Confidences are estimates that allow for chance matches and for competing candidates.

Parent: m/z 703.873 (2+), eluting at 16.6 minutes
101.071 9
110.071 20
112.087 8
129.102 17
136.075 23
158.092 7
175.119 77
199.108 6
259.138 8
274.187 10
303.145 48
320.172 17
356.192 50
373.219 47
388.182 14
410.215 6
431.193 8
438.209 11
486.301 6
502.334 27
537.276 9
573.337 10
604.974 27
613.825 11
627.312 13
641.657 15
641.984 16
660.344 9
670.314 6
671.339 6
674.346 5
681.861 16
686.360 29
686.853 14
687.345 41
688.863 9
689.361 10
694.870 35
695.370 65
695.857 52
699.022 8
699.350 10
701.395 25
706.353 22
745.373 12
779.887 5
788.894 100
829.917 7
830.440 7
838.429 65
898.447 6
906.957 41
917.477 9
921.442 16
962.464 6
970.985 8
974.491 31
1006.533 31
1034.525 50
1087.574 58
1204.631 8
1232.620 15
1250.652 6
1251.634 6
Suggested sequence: YRLGSEQSIPTR (very high, 99%)
Modified residues: none
Formula: C60H99N19O20
Matched intensity: 46%
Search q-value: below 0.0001
From protein: Prepilin-type N-terminal cleavage/methylation domain-containing protein (Amuc_1583, B2ULL6)
Residues: 163-174
Neutral mass: 1405.731 Da
Residues the ladder does not order: Y1-R2, P10-T11
Marked peaks: 101.071 is immonium Q | 112.087 is immonium R-NH3 | 136.075 is immonium Y | 158.092 is y1-NH3 | 175.119 is y1 | 199.108 is internal PT | 259.138 is y2-NH3 | 303.145 is b2-NH3 | 320.172 is b2 | 356.192 is y3-NH3 | 373.219 is y3 | 486.301 is y4 | 573.337 is y5 | 613.825 is y11-NH3^2 | 694.870 is prec-H2O^2 | 701.395 is y6 | 706.353 is b6 | 830.440 is y7 | 917.477 is y8 | 921.442 is b8 | 974.491 is y9 | 1006.533 is a9 | 1034.525 is b9 | 1087.574 is y10 | 1204.631 is a11 | 1232.620 is b11

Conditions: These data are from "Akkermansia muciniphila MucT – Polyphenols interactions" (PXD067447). The sample material stems from Akkermansia muciniphila ATCC BAA-835. The sample: strain: MucT (ATCC BAA-835); material: cells; medium: basal medium; treatment: vehicle control; time: 21 h. Peptides were produced with trypsin as the protease. Acquired on Orbitrap Exploris 480 with HCD.